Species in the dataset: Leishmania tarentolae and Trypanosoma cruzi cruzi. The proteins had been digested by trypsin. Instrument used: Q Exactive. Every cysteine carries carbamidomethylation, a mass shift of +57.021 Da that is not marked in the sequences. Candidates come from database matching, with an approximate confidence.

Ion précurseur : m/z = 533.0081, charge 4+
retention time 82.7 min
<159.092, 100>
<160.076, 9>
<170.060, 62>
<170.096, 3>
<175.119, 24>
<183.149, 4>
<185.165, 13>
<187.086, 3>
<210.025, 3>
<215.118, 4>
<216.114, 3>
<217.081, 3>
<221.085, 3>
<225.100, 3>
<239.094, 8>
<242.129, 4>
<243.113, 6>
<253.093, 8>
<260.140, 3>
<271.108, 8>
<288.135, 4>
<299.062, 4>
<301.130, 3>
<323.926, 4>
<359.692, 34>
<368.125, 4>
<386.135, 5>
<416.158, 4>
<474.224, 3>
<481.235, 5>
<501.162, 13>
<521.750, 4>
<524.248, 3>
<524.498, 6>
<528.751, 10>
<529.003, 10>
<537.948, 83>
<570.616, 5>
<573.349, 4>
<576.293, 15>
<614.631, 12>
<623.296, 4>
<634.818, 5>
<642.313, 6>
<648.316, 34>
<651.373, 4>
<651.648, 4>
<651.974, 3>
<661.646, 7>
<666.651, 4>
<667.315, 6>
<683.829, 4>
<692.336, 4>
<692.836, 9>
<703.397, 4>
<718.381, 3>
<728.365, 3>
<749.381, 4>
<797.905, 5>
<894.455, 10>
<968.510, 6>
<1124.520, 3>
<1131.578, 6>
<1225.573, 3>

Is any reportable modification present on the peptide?
None.

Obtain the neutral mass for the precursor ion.
2128.003 Da; that is (m/z − 1.00728) times 4.

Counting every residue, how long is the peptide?
The peptide has 16 residues.

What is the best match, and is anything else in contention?
WTDDPIRFHQDNICRR
Assignment confidence: 0.99

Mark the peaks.
159.092 → imm(W)
175.119 → y_1
217.081 → int TD
260.140 → a_2
288.135 → b_2
359.692 → y_5^2
474.224 → y_3-17
481.235 → y_7^2
528.751 → precursor-17^4
529.003 → precursor-17^4 13C
537.948 → y_12^3
576.293 → y_13^3
614.631 → y_14^3
623.296 → y_9^2
648.316 → y_15^3
651.373 → int PIRFH
692.336 → y_10-18^2
692.836 → y_10-17^2
718.381 → y_5
749.381 → y_11-17^2
797.905 → y_12-17^2

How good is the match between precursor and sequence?
The deviation from the calculated m/z of 533.0078 is +0.6 ppm.

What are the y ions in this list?
y1, y5, y7, y9, y12, y13, y14 and y15.

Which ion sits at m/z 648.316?
m/z 648.316 represents y_15^3, namely the last 15 residues (TDDPIRFHQDNICRR), charge 3+.